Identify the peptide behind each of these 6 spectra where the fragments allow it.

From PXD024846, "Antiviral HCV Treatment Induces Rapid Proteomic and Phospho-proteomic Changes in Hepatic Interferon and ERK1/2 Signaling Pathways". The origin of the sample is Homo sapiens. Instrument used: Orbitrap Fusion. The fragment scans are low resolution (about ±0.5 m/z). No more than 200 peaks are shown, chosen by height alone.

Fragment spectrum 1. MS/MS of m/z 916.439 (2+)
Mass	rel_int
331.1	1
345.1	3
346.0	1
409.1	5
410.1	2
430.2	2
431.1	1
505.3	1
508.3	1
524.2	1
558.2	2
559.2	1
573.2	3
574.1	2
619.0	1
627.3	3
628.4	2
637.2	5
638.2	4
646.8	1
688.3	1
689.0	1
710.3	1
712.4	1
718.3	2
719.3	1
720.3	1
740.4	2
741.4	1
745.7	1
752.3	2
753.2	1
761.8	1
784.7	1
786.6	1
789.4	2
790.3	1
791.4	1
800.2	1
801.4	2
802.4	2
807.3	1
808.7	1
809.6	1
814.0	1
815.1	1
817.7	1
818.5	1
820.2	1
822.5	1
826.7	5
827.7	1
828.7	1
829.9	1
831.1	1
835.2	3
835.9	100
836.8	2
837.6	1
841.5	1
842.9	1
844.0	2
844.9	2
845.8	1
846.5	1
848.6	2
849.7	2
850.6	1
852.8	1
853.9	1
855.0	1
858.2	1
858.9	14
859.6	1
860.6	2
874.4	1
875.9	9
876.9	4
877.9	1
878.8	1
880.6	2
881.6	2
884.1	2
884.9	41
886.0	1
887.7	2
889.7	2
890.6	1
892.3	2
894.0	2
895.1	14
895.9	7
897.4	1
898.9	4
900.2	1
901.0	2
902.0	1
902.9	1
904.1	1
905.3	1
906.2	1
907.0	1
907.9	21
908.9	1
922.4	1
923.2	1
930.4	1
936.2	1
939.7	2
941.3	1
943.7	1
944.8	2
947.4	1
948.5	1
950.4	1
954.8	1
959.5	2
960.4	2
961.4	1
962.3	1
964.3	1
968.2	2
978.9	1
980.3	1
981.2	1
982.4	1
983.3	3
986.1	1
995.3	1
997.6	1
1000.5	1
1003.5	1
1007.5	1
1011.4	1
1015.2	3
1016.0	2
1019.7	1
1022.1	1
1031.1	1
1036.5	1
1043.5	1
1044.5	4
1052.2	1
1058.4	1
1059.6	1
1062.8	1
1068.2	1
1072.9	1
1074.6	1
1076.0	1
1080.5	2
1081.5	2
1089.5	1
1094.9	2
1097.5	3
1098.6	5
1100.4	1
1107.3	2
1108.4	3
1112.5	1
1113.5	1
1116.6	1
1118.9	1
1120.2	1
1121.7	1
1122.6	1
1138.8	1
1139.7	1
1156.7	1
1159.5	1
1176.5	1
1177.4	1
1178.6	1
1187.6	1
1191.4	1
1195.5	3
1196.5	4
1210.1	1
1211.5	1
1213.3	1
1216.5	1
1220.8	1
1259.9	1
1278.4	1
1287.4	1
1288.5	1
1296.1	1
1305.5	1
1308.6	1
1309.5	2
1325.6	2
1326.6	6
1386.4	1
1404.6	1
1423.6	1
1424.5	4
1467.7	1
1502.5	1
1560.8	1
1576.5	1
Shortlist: not identified

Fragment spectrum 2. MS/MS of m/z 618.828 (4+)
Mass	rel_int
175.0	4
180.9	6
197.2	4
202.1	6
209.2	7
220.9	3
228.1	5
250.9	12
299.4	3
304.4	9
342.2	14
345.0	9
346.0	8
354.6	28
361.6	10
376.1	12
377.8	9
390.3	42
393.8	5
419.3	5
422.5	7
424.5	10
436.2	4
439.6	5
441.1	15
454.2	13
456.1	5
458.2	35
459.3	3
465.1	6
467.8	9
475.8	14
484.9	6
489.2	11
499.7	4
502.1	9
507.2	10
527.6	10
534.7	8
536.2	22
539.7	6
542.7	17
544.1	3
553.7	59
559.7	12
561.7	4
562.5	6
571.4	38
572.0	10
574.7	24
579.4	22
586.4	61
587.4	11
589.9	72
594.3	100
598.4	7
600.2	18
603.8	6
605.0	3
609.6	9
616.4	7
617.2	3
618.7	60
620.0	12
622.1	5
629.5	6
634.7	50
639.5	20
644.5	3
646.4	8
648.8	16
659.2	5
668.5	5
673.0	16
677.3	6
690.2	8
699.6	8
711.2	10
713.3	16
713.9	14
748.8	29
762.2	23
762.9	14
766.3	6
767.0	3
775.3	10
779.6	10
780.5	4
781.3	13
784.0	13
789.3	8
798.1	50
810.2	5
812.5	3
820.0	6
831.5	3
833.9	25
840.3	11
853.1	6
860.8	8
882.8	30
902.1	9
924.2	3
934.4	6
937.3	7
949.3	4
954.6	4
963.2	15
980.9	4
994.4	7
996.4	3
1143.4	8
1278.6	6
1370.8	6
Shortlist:
1. [TMT6plex]-DRDS[Phospho]QRDLVEAVAHILGIR: confident, 99%
Assignments: y1 175.0 | b1 or y3 345.0 | y7++ 390.3 | y4 458.2 | y4 M+1 459.3 | y10++ 539.7 | b7-H3PO4++ 542.7 | y5 571.4 | precursor-H3PO4++++ 594.3 | b3-H2O 598.4 | b3 616.4 | b14+++ 634.7 | b10-H3PO4++ 713.3 | b11-H3PO4++ 748.8 | b4-NH3 766.3 | y7 779.6 | y7 M+1 780.5 | y14++ 781.3 | b11++ 798.1 | b13-H3PO4++ 833.9 | b13++ 882.8 | b8-NH3 1278.6

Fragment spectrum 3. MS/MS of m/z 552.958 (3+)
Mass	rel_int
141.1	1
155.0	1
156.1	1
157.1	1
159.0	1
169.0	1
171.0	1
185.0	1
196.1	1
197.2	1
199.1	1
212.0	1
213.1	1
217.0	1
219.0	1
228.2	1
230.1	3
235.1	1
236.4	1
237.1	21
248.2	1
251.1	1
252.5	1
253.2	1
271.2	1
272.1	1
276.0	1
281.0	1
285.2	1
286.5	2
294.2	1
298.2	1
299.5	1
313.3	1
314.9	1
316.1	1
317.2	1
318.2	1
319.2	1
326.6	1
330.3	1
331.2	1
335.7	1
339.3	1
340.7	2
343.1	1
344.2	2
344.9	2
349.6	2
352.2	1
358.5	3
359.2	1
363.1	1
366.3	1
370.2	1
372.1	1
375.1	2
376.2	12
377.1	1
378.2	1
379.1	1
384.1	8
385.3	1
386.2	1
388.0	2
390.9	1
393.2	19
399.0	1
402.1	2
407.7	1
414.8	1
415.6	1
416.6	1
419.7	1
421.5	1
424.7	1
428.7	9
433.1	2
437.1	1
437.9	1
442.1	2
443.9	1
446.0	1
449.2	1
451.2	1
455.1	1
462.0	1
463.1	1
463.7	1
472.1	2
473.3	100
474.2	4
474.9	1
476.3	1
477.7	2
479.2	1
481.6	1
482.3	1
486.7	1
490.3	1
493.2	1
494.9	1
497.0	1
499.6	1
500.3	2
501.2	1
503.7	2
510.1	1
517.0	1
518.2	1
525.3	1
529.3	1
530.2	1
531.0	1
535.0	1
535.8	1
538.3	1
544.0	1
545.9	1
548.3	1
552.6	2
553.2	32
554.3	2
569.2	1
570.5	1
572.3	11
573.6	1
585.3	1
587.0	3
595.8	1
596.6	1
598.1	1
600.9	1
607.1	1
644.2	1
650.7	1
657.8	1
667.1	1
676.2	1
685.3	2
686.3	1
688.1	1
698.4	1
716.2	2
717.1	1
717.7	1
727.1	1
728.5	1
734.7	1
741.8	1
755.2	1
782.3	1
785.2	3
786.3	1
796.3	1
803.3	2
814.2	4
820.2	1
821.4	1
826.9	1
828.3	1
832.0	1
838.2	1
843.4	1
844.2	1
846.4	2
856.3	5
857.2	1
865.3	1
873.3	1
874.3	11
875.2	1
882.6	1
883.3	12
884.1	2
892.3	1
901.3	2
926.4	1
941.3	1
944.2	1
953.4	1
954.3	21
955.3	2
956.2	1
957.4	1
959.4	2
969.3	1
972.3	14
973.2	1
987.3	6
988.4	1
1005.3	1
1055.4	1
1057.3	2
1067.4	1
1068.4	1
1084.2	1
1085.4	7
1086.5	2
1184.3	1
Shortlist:
1. [TMT6plex]-NS[Phospho]SSESAIVPK[TMT6plex]: tentative, 40%
2. [TMT6plex]-NSS[Phospho]SESAIVPK[TMT6plex]: tentative, 40%
3. [TMT6plex]-NSSS[Phospho]ESAIVPK[TMT6plex]: doubtful, 15%
Too few site-determining ions to place the modification firmly.
Assignments under the best match: y2++ 237.1 | b5-H3PO4++ 358.5 | y1 376.2 | y1 M+1 377.1 | b6-H3PO4++ 402.1 | b6-H2O++ 442.1 | y2 473.3 | y2 M+1 474.2 | b3-H3PO4 500.3 | b3-H3PO4 M+1 501.2 | y3 572.3 | b5 814.2 | b7-H3PO4 874.3 | b7-H3PO4 M+1 875.2 | b6-H2O 883.3 | b6-H2O M+1 884.1 | b6 901.3 | b7-H2O 954.3 | b7 972.3 | b7 M+1 973.2 | b8-H3PO4 987.3 | b8-H3PO4 M+1 988.4 | b8 1085.4

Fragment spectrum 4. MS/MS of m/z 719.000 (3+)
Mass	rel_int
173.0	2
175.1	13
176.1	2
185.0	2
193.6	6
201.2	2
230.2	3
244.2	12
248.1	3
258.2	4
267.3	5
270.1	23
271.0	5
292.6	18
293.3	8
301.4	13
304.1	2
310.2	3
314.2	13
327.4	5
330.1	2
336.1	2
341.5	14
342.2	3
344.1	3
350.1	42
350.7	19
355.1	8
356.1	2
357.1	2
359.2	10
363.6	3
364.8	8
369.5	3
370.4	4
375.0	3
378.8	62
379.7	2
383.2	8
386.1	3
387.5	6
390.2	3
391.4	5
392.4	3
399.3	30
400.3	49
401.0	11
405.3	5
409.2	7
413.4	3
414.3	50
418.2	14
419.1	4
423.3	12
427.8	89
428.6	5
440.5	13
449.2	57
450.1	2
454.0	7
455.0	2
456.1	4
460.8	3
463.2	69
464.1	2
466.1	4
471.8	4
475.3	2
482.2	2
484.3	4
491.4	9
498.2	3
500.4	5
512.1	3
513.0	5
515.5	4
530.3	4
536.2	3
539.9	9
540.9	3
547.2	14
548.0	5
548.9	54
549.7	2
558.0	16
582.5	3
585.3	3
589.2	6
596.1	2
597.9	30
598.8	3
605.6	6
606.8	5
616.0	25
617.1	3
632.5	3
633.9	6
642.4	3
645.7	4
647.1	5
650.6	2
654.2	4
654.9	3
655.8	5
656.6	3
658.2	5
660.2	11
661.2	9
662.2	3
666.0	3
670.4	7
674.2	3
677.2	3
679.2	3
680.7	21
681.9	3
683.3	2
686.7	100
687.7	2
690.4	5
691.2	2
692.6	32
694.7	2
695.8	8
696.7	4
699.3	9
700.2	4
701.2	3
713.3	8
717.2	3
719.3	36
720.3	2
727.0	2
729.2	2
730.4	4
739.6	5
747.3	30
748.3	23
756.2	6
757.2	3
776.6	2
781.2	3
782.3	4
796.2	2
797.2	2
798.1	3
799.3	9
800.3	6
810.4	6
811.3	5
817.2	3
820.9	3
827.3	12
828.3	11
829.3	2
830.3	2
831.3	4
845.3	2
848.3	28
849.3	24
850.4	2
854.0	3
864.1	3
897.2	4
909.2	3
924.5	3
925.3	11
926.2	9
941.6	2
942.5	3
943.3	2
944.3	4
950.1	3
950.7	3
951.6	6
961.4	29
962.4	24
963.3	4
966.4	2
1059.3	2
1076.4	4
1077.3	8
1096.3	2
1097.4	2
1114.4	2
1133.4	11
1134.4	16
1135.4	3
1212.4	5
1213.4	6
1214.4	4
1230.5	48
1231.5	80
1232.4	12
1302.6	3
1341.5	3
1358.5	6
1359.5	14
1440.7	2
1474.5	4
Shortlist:
1. [TMT6plex]-RES[Phospho]DGAPGDLTSLENER: confident, 99%
Assignments: y1 175.1 | b3-H3PO4++ 292.6 | y2 304.1 | b3++ 341.5 | b4-H3PO4++ 350.1 | b5-H3PO4++ 378.8 | b1 386.1 | b4++ 399.3 | y3-NH3 401.0 | b6-H3PO4++ 414.3 | y3 418.2 | y3 M+1 419.1 | b5++ 427.8 | b6++ 463.2 | b8-H3PO4++ 491.4 | y4 547.2 | y4 M+1 548.0 | b9-H3PO4++ 548.9 | b9++ 597.9 | y11++ 616.0 | y5 660.2 | precursor-H3PO4+++ 686.7 | b4-H3PO4 or b12-H3PO4++ 699.3 | y6 747.3 | b4 797.2 | b6-H3PO4 827.3 | y7 848.3 | b6 925.3 | y8 961.4 | y9 1076.4 | y10 1133.4 | y11 1230.5 | y13 1358.5

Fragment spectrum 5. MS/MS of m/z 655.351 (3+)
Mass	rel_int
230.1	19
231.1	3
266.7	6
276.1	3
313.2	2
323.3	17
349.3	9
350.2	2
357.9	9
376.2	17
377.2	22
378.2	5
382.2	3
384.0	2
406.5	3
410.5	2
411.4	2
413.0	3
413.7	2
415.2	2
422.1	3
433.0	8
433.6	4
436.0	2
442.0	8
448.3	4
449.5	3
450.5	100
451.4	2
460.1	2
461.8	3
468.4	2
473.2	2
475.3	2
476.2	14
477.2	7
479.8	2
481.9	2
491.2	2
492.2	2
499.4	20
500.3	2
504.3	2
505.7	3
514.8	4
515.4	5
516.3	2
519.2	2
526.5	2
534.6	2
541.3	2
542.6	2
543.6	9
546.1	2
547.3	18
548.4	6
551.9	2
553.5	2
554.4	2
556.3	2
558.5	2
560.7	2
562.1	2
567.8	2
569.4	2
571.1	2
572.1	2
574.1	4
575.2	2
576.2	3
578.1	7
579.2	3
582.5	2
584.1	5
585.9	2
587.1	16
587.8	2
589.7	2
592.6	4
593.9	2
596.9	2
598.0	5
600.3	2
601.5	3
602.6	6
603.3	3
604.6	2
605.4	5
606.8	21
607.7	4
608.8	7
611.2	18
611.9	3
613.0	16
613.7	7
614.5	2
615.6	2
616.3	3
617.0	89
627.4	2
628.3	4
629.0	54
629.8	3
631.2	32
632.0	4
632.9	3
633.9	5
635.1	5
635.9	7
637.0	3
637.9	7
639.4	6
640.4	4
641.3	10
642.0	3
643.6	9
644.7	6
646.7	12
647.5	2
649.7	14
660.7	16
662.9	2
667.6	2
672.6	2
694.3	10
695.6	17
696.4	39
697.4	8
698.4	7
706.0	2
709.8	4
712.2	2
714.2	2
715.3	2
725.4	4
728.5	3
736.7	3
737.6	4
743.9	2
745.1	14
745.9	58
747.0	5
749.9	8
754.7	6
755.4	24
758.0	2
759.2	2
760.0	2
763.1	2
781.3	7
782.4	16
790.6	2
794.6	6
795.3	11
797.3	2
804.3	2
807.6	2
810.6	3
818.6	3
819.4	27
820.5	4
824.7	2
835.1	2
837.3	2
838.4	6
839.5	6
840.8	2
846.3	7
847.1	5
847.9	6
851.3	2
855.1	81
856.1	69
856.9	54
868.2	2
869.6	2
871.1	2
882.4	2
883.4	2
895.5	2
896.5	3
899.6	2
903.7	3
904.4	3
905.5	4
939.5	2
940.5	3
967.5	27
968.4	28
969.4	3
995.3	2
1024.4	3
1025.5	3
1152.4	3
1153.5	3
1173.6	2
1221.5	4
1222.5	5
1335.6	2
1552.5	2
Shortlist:
1. [TMT6plex]-FVAFSGEGQS[Phospho]LRK[TMT6plex]: confident, 99%
Assignments: y3++ 323.3 | a1 349.3 | y4-H3PO4++ 357.9 | y1 376.2 | b1 377.2 | b1 M+1 378.2 | a2 448.3 | y6-H3PO4++ 450.5 | b2 476.2 | y6++ 499.4 | y8-H3PO4++ 543.6 | b3 547.3 | b3 M+1 548.4 | y9-H3PO4++ 587.1 | b10-H3PO4++ 611.2 | precursor-H2O+++ 649.7 | b10++ or y10-H3PO4++ 660.7 | b4 694.3 | y11-H3PO4++ 696.4 | y11++ 745.1 | b12-H3PO4++ 745.9 | b12++ or y4-NH3 795.3 | b6 838.4 | y5 940.5 | b7 967.5 | b8 1024.4 | b10-H3PO4 1221.5

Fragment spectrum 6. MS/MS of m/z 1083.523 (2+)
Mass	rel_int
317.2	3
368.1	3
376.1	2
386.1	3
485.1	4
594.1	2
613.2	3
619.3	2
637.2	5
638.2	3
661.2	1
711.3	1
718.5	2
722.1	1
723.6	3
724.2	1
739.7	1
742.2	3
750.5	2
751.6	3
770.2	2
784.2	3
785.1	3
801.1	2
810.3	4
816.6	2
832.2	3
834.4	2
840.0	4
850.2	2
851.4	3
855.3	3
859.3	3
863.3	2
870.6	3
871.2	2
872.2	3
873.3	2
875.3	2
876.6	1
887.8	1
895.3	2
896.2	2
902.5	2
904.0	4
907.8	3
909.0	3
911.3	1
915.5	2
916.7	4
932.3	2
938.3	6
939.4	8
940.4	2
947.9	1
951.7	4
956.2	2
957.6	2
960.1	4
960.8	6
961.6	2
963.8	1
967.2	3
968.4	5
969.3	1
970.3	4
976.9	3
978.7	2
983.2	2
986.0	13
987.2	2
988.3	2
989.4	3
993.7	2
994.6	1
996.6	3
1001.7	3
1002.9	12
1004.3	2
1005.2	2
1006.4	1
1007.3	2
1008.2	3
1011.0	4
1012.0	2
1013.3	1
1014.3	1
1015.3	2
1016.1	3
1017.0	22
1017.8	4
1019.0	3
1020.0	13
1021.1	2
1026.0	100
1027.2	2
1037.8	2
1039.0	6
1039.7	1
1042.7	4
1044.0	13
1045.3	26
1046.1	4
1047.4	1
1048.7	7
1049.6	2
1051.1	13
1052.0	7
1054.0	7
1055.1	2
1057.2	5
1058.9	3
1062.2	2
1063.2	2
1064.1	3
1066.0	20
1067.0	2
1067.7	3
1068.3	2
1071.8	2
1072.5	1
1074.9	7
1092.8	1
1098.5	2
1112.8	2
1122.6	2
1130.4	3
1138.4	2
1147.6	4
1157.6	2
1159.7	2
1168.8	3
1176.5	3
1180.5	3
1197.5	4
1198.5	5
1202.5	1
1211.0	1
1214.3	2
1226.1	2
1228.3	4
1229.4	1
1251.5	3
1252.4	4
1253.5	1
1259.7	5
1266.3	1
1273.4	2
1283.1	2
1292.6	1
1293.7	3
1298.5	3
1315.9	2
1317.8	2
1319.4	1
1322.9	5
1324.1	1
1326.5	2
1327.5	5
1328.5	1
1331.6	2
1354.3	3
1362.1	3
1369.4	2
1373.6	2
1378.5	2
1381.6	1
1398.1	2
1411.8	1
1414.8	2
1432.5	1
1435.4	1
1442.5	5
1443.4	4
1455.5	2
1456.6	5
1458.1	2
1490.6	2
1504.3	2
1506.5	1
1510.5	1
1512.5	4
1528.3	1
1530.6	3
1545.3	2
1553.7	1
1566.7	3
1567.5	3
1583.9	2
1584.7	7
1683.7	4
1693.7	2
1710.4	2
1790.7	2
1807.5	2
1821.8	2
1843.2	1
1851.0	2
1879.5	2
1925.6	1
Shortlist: no peptide assigned